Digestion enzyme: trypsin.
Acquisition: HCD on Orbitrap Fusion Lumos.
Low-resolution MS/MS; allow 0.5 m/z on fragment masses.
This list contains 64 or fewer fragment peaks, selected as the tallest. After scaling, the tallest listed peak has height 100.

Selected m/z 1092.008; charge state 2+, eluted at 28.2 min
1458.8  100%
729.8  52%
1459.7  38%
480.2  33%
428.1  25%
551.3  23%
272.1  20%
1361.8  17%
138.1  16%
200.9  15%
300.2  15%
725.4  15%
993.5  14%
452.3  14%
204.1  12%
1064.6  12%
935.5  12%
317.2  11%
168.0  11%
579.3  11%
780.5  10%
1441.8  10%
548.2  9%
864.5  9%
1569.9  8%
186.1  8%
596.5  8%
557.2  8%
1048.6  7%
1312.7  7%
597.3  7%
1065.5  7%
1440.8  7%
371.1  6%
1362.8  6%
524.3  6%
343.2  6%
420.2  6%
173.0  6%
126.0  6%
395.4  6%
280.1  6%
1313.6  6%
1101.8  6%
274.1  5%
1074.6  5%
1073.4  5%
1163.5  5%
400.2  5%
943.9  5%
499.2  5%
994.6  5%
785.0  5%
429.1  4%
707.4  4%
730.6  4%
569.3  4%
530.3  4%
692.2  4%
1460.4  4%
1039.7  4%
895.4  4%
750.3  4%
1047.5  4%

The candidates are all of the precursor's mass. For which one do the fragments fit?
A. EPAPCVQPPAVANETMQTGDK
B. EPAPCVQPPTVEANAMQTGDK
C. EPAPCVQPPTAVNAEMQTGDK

B, sequence EPAPCVQPPTVEANAMQTGDK. Matched b and y ions by option: 10 for A, 14 for B and 11 for C.

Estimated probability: 98%
Explained peaks: 280.1: b3-H2O | 395.4: b4 | 420.2: y4 | 480.2: b5-H2O | 530.3: y5-H2O | 548.2: y5 | 569.3: a6 | 579.3: b6-H2O | 707.4: b7-H2O | 725.4: b7 | 729.8: y14 2+ | 750.3: y7 | 864.5: y8 | 935.5: y9 | 1047.5: y10-NH3 | 1064.6: y10 | 1065.5: y10 isotope | 1101.8: b11-H2O | 1163.5: y11 | 1361.8: y13 | 1362.8: y13 isotope | 1440.8: y14-H2O | 1441.8: y14-NH3 | 1458.8: y14 | 1459.7: y14 isotope | 1569.9: y15-NH3